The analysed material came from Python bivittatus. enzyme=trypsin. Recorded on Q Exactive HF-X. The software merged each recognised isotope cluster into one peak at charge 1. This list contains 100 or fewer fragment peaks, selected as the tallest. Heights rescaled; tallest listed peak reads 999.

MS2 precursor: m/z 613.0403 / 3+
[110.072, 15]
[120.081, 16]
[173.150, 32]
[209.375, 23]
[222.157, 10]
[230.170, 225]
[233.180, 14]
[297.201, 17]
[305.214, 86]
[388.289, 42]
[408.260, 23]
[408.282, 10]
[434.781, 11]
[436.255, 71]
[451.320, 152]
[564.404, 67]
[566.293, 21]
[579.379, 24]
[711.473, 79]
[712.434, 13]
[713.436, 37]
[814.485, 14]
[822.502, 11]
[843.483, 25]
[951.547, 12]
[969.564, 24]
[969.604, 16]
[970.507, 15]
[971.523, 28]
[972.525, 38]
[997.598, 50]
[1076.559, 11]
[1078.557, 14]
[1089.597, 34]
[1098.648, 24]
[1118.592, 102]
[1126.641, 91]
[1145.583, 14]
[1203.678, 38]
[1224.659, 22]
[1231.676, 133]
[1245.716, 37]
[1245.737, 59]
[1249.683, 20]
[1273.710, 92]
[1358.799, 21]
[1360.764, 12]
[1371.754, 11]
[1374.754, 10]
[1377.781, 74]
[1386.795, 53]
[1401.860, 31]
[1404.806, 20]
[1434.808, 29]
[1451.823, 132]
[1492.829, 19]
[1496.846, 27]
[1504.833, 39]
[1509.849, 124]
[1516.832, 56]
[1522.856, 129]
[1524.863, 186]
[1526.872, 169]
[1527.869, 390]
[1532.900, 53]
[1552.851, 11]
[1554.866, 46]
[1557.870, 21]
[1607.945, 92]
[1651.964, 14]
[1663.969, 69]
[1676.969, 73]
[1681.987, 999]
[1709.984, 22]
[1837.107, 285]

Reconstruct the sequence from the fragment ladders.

Given a precursor m/z of 613.0403 and a charge of 3+, the neutral mass equals 1836.099 Da.

We read the y series from the C-terminus, starting from water plus a proton (19.018):
y1 451.320: +432.302 = K(+304.21)
y2 564.404: +113.084 = L/I
y3 711.473: +147.069 = F
y5 969.564: +258.091 = maybe E + E
y6 1401.860: +432.296 = K(+304.21)
Last y -> MH+ (whole peptide): 435.25 = M with the terminal +304.21

b series (read from the N-terminus; start 1.007, a proton):
b1 436.255: +435.248 = M with the terminal +304.21
b3 997.598: +561.343 = a gap, perhaps E + K(+304.21)
b4 1126.641: +129.043 = E
b5 1273.710: +147.069 = F
b6 1386.795: +113.085 = L/I
End of the b ladder to MH+ - H2O: 432.30 = K(+304.21)

Given the precursor mass, the b ion at 997.598 and the y ion at 969.564 break bonds that are 129.05 apart: E

The peptide assignment is [+304.2071]-MK[+304.2071]EEFLK[+304.2071], for which the calculated mass is 1836.100 Da. Telling L from I takes more than these masses.

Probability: 99%
Peak annotations: 451.320 (y(1)), 564.404 (y(2)), 711.473 (y(3)), 969.564 (y(5)), 1401.860 (y(6)), 436.255 (b(1)), 434.781 (b(2)++), 997.598 (b(3)), 1126.641 (b(4)), 1273.710 (b(5)), 1386.795 (b(6)), 822.502 (y(4)-H2O), 951.547 (y(5)-H2O), 408.260 (a(1)), 969.604 (a(3)), 1098.648 (a(4)), 1245.716 (a(5)), 1358.799 (a(6)), 1837.107 (prec), 120.081 (F immonium), 305.214 (cleaved tag)